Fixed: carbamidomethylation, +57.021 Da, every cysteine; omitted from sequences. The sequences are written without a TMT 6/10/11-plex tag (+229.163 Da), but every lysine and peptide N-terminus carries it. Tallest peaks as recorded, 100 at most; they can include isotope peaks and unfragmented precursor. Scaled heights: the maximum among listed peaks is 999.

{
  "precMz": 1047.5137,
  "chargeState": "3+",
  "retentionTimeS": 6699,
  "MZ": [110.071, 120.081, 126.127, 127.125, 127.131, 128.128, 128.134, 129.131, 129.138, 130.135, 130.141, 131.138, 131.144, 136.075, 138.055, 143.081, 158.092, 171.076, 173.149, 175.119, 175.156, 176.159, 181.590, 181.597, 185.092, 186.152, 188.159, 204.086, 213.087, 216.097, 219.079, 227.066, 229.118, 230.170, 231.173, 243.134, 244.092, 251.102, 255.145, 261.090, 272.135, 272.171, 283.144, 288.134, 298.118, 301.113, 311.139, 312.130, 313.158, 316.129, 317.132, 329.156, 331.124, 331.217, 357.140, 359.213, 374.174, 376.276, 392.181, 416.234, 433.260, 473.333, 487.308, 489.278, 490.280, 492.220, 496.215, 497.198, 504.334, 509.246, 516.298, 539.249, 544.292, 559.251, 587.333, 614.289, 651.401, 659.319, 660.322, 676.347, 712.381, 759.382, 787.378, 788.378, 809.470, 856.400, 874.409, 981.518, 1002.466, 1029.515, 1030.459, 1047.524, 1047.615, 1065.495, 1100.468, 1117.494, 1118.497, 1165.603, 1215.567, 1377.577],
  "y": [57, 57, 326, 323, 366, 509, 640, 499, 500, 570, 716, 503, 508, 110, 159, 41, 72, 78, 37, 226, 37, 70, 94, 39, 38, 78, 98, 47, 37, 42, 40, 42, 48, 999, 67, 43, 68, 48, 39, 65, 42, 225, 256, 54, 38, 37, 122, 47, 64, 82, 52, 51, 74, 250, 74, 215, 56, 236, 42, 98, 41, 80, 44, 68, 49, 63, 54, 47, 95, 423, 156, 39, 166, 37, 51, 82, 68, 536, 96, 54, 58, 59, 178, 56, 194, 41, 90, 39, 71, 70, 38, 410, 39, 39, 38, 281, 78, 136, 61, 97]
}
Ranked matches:
1. EGQDQSQDMELVETRPSGDGTFQK, confident
PTMs: only the fixed ones
Precursor mass error: +1.9 ppm
Explained intensity: 69%
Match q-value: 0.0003
Source protein: MHC class I antigen (SLA-2, A0A7R8RIF5)
Position in protein: 248-271
Residues whose order the peaks leave open: M9-E10, L11-R15, P16-S17, G18-D19, G20-T21
Identified fragments:
ion	m/z
y1	376.276
y2	504.334
y3	651.401
y5	809.470
y7	981.518
y9	1165.603
b1	359.213
b2	416.234
b3	544.292
b4	659.319
b5	787.378
b6	874.409
b7	1002.466
b8	1117.494
b10	1377.577
y2-NH3	487.308
b6-H2O	856.400
b8-NH3	1100.468
a1	331.217
a3	516.298
a5	759.382
GQD internal	301.113
DQS internal	331.124
PSGD internal	357.140
MEL internal	374.174
F immonium	120.081
cleaved tag	230.170
reporter	126.127
reporter	127.125
reporter	127.131
reporter	128.128
reporter	128.134
reporter	129.131
reporter	129.138
reporter	130.135
reporter	130.141
reporter	131.138
reporter	131.144
cleaved tag isotope	231.173
b4 isotope	660.322
b5 isotope	788.378
b8 isotope	1118.497

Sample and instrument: Sample: Sus scrofa domesticus. Experimental condition: material: lung tissue; tmt mix: control and hydrogen sulfide inhalation lung samples; fraction: fraction 4. Cleavage enzyme: trypsin. Precursors were fragmented using HCD; instrument: Orbitrap Fusion Lumos.